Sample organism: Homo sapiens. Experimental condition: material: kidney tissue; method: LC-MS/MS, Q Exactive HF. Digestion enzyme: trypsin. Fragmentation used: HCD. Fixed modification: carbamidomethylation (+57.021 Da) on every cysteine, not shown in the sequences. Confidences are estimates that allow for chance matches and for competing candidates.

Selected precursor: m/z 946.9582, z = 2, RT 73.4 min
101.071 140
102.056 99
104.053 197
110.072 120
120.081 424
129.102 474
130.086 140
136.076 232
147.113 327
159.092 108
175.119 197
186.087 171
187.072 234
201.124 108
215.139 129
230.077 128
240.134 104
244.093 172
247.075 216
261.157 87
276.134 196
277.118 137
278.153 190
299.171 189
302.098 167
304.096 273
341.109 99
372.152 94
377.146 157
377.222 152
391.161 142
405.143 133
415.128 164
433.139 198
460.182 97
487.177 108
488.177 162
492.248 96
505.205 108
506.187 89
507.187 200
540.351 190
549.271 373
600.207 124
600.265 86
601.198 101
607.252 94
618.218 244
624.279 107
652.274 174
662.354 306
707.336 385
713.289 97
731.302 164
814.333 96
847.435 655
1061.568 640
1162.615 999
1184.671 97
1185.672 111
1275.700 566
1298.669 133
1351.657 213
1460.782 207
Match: MDGEGQLTLTGQLGDVMK
Probability correct: 0.99
Modified residues: none | Theoretical neutral mass: 1891.9019 Da | Protein match: Lon protease homolog 2, peroxisomal (LONP2, Q86WA8) | Residues: 677-694 | Residues the ladder does not order: M1-D2, G5-Q6, L9-T10, G11-Q12
Peak labels:
ion	m/z
y1	147.113
y2	278.153
y3	377.222
y4	492.248
y5	549.271
y6	662.354
y8	847.435
y10	1061.568
y11	1162.615
y12	1275.700
y14	1460.782
b2	247.075
b3	304.096
b4	433.139
b6	618.218
b7	731.302
y1-H2O	129.102
y1-NH3	130.086
b4-H2O	415.128
b6-H2O	600.207
b6-NH3	601.198
b7-H2O	713.289
b8-H2O	814.333
a4	405.143
internal GQ	186.087
internal GE	187.072
internal LT	215.139
internal GEG	244.093
internal GQL	299.171
internal DGE	302.098
internal GEGQ	372.152
Q immonium	101.071
E immonium	102.056
M immonium	104.053